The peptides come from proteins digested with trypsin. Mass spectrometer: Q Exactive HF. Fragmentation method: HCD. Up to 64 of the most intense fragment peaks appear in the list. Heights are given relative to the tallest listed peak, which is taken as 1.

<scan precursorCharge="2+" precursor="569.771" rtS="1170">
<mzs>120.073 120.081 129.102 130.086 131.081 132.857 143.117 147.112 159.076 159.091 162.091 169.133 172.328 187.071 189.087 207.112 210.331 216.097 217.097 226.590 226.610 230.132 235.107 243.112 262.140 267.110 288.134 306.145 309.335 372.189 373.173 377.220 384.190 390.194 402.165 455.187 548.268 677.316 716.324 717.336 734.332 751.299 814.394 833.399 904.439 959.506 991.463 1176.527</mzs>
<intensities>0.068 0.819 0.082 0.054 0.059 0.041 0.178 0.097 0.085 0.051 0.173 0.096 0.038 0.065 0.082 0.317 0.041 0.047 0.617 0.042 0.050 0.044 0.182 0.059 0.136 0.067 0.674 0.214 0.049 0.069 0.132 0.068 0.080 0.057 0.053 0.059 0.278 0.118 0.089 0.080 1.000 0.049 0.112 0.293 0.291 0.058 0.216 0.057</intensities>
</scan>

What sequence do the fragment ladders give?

Precursor neutral mass is 1137.527 Da (m/z 569.771, charge state 2+).

Starting from water plus a proton (19.018), the y series reads from the C-terminus:
y1 147.112: +128.094 = K
y2 262.140: +115.028 = D
y3 390.194: +128.054 = Q
y5 548.268: +158.074 = a gap that could be A + S, or G + T
y6 677.316: +129.048 = E
y7 734.332: +57.016 = G
y8 833.399: +99.067 = V
y9 904.439: +71.040 = A
y10 991.463: +87.024 = S
Taking the last y ion from MH+ leaves 147.07 = F

b series read N-terminus first; origin at a proton (1.007):
b2 235.107: +234.100 = a gap that could be A + Y, or F + S, or H + P
b3 306.145: +71.038 = A

So far the sequence reads FSAVGE<158.074>QDK, with masses in place of the unread parts.

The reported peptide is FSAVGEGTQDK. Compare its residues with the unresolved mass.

158.074: GT, 158.069 by calculation
The whole peptide comes to 1137.530 Da, against 1137.527 measured.

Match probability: 0.99
Labelled peaks: y1 147.11, y2 262.14, y3 390.19, y5 548.27, y6 677.32, y7 734.33, y8 833.40, y9 904.44, y10 991.46, b2 235.11, b3 306.15, y1-H2O 129.10, y1-NH3 130.09, y3-H2O 372.19, y3-NH3 373.17, y7-H2O 716.32, b2-H2O 217.10, b3-H2O 288.13, a2 207.11, internal SA-CO 131.08, internal SA 159.08, internal GE 187.07, internal GTQD 402.17, imm(F) 120.08